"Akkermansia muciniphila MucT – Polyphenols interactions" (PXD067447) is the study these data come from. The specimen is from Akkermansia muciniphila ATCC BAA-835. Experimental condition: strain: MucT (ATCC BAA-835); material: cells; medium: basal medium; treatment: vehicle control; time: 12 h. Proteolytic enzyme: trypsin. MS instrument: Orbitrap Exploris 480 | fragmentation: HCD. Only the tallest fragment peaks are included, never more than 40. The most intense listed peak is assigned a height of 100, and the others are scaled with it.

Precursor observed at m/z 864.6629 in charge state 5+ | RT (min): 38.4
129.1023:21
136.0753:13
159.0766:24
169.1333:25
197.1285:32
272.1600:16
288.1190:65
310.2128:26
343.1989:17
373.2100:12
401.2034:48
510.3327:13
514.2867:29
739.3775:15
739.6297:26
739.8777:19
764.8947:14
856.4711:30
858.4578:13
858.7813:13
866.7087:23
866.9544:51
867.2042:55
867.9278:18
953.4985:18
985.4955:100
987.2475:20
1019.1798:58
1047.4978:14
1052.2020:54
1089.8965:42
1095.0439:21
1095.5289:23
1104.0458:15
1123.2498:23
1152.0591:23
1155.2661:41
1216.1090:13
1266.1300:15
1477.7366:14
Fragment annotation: y15++ (867.9278), y19++ (1095.0439), y20++ (1152.0591), y21++ (1216.1090), y26++ (1477.7366), y26+++ (985.4955), y27+++ (1019.1798), y28+++ (1052.2020), y29+++ (1089.8965), y31+++ (1155.2661), b2 (159.0766), b3 (288.1190), b4 (401.2034), b5 (514.2867), b9 (856.4711), a4 (373.2100), internal PV-CO (169.1333), internal PV (197.1285), internal LTG (272.1600), internal PVI (310.2128), internal LTGA (343.1989), imm. Y (136.0753)
Proposed sequence: TGEIILTGAPVIVTPDVIVKNPNKDAFIRVYSNGNMYGSR [90%]
Mods: none
Calculated monoisotopic mass: 4318.2784 Da
Matched intensity: 65%
Bonds covered: 13 of 39
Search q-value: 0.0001
Residues the ladder does not order: T1-G2, L6-A9, P10-V11, P15-V19, P22-D25, A26-R40